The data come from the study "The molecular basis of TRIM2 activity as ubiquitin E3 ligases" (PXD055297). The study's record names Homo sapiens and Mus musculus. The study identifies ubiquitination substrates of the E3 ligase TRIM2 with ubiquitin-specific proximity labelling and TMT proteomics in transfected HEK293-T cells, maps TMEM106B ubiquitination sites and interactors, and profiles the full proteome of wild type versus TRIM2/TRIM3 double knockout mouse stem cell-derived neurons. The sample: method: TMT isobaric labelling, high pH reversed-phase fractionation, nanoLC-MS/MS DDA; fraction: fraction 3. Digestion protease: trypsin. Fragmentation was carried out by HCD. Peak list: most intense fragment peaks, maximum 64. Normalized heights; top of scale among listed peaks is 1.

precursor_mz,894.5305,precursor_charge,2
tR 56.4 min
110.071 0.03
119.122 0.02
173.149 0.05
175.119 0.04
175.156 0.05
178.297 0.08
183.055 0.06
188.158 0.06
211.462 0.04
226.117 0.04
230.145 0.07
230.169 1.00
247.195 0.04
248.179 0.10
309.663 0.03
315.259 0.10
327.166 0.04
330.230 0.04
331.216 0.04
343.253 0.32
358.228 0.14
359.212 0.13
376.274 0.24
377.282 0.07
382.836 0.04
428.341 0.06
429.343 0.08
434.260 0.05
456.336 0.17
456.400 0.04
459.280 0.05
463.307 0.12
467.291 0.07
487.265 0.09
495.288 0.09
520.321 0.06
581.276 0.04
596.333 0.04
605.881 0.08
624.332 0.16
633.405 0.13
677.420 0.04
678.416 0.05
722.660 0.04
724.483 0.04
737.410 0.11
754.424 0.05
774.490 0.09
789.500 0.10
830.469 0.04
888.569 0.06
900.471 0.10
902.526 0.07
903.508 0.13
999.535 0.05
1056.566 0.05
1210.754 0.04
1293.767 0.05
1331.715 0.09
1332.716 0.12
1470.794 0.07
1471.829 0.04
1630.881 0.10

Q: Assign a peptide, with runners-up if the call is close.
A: [TMT6plex]-QHELYVGVLGSK[TMT6plex] 0.90

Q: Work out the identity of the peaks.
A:
* 230.169 = whole tag
* 376.274 = y1
* 624.332 = b3
* 358.228 = b1
* 633.405 = y4
* 463.307 = y2
* 737.410 = b4
* 900.471 = b5
* 789.500 = y6
* 495.288 = b2
* 467.291 = a2
* 520.321 = y3
* 888.569 = y7
* 999.535 = b6
* 1293.767 = y10
* 1056.566 = b7
* 330.230 = a1
* 596.333 = a3
* 110.071 = imm(H)

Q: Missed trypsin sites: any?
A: Zero missed sites.

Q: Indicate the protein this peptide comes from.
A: N(G),N(G)-dimethylarginine dimethylaminohydrolase 1 (Ddah1, Q9CWS0, Mus musculus), residues 46 to 57.